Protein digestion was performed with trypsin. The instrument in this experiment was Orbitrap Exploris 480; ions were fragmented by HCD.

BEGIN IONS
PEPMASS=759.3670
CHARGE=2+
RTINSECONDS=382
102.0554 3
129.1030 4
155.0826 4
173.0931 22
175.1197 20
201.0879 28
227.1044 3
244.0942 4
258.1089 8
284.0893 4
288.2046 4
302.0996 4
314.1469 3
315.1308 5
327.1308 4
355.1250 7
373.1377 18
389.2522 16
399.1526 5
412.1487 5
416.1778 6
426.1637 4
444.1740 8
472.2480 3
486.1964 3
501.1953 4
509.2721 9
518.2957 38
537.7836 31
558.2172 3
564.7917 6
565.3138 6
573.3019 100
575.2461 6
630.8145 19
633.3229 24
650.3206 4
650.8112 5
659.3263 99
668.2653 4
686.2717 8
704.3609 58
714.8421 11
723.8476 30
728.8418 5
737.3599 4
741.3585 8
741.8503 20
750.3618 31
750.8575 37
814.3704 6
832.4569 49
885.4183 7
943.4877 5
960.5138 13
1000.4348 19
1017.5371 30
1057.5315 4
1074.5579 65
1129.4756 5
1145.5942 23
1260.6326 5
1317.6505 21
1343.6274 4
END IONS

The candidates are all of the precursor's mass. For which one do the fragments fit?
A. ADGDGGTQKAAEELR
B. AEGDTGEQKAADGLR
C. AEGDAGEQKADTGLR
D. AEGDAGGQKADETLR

Option D, AEGDAGGQKADETLR. b and y ions matched to peaks: 5 for A, 13 for B, 19 for C and 30 for D.

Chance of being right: 0.99
Assignments:
| m/z | ion |
|---|---|
| 102.0554 | immonium E |
| 173.0931 | a(2) |
| 175.1197 | y(1) |
| 201.0879 | b(2) |
| 244.0942 | int GDA |
| 258.1089 | b(3) |
| 284.0893 | int EGD-H2O |
| 288.2046 | y(2) |
| 302.0996 | int EGD |
| 314.1469 | int AGGQ |
| 355.1250 | b(4)-H2O |
| 373.1377 | b(4) |
| 389.2522 | y(3) |
| 416.1778 | a(5) |
| 426.1637 | b(5)-H2O |
| 444.1740 | b(5) |
| 472.2480 | y(8)-NH3++ |
| 501.1953 | b(6) |
| 509.2721 | y(9)++ |
| 518.2957 | y(4) |
| 537.7836 | y(10)++ |
| 558.2172 | b(7) |
| 564.7917 | y(11)-NH3++ |
| 573.3019 | y(11)++ |
| 630.8145 | y(12)++ |
| 633.3229 | y(5) |
| 650.3206 | y(13)-H2O++ |
| 650.8112 | y(13)-NH3++ |
| 659.3263 | y(13)++ |
| 668.2653 | b(8)-H2O |
| 686.2717 | b(8) |
| 704.3609 | y(6) |
| 714.8421 | y(14)-H2O++ |
| 723.8476 | y(14)++ |
| 750.3618 | prec-H2O++ |
| 750.8575 | prec-NH3++ |
| 814.3704 | b(9) |
| 832.4569 | y(7) |
| 885.4183 | b(10) |
| 943.4877 | y(8)-NH3 |
| 960.5138 | y(8) |
| 1000.4348 | b(11) |
| 1017.5371 | y(9) |
| 1057.5315 | y(10)-NH3 |
| 1074.5579 | y(10) |
| 1129.4756 | b(12) |
| 1145.5942 | y(11) |
| 1260.6326 | y(12) |
| 1317.6505 | y(13) |